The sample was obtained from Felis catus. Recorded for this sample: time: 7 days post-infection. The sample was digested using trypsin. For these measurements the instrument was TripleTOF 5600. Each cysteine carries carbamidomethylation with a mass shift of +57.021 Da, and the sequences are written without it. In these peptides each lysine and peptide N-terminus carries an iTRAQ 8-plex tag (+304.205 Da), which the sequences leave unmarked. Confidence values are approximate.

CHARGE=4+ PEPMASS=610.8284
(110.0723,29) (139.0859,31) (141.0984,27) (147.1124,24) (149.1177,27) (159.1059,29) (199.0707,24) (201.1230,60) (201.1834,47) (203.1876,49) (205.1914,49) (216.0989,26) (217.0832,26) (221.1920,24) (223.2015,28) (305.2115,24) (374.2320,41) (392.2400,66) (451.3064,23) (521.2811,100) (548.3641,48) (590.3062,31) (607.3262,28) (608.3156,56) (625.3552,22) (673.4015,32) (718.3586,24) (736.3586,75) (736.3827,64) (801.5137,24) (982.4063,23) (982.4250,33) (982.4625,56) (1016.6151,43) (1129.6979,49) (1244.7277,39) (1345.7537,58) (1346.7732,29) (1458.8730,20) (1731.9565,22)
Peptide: SESQMDITDINTPRPK
Probability correct: 0.99
Modified residues: only the fixed ones; Formula: C89[13C]14H174N28[15N]2O35S; Precursor error: -1.8 ppm; Cleavages seen: 11 of 15; Species: Felis catus; Measured neutral mass: 2439.284 Da; Order not shown by the fragments: M5-D6, N11-T12, P13-R14, P15-K16
Fragment ions: [(199.0707, "internal-ES-H2O"), (216.0989, "internal-SQ"), (217.0832, "internal-ES"), (305.2115, "cleaved tag"), (392.2400, "b1"), (521.2811, "b2"), (548.3641, "y2"), (590.3062, "b3-H2O"), (608.3156, "b3"), (673.4015, "y9 2+"), (718.3586, "b4-H2O"), (736.3827, "b4"), (801.5137, "y4"), (982.4625, "b6"), (1016.6151, "y6"), (1129.6979, "y7"), (1244.7277, "y8"), (1345.7537, "y9"), (1458.8730, "y10")]